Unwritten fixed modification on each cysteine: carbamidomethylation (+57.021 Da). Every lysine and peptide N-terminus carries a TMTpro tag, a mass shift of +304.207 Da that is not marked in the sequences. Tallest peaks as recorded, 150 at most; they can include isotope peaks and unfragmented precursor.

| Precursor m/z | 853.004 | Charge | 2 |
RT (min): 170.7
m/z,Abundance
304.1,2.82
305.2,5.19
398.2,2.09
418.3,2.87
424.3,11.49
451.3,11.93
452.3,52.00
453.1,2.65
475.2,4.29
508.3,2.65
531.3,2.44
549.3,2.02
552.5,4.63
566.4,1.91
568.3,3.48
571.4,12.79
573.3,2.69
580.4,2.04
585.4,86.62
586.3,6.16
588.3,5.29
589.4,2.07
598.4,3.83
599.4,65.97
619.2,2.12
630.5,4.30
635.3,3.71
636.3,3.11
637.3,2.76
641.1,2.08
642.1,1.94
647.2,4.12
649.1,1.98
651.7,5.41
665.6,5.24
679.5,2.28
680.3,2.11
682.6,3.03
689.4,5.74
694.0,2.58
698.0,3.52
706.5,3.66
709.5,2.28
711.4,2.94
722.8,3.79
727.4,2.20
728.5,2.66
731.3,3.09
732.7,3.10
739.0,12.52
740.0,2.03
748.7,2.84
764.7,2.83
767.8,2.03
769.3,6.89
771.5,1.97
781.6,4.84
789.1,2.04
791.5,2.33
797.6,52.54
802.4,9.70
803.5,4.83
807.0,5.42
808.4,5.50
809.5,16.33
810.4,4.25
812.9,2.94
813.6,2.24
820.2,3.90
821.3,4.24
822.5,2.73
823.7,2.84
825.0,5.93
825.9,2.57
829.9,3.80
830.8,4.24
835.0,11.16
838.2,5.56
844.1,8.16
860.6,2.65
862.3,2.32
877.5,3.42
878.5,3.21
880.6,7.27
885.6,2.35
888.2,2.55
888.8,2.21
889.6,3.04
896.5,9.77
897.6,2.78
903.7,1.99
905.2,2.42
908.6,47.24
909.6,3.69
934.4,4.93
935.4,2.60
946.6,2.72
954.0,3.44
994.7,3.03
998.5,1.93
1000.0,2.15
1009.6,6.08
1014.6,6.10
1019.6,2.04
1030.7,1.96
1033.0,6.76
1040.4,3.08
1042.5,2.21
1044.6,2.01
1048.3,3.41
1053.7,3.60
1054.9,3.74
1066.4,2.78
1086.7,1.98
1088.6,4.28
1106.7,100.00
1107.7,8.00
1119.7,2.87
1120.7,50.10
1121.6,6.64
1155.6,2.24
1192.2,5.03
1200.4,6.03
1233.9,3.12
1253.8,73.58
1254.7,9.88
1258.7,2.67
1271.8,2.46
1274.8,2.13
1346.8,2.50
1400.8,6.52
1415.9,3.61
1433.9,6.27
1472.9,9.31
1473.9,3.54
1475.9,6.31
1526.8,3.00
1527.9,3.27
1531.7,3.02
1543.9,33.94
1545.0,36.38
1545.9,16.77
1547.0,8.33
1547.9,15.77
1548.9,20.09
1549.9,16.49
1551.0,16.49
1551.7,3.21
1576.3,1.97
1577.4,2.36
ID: FFPLVPDLLSPR, 0.99
PTMs: only the fixed ones
Elemental formula: C77[13C]7H130N16[15N]2O19
Calculated mass: 1703.9935 Da
Cleavages seen: 8 of 11
Observed mass: 1703.993 Da
Marked peaks: 1106.7 is y_10; 585.4 is y_5; 1253.8 is y_11; 599.4 is b_2; 797.6 is y_7; 452.3 is b_1; 1120.7 is b_7; 908.6 is b_5; 809.5 is b_4; 571.4 is a_2; 424.3 is a_1; 1254.7 is y_11 iso1; 896.5 is y_8; 844.1 is p-H2O^2+; 1107.7 is y_10 iso1; 880.6 is a_5; 1121.6 is b_7 iso1; 1433.9 is b_10; 586.3 is y_5 iso1; 1009.6 is y_9; 781.6 is a_4; 810.4 is b_4 iso1; 909.6 is b_5 iso1; 1415.9 is b_10-H2O; 897.6 is y_8 iso1; 453.1 is b_1 iso1; 1346.8 is b_9; 791.5 is b_4-H2O

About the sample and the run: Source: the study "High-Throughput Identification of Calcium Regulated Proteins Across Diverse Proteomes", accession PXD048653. Source species: Homo sapiens. Recorded for this sample: strain: HEK293T; material: cell lysate, soluble fraction after heating; treatment: thermal gradient 42-62 °C (PISA); fraction: 2. Cleavage enzyme: trypsin. Fragmentation by CID; spectra measured on Orbitrap Eclipse. Low-resolution MS/MS; allow 0.5 m/z on fragment masses.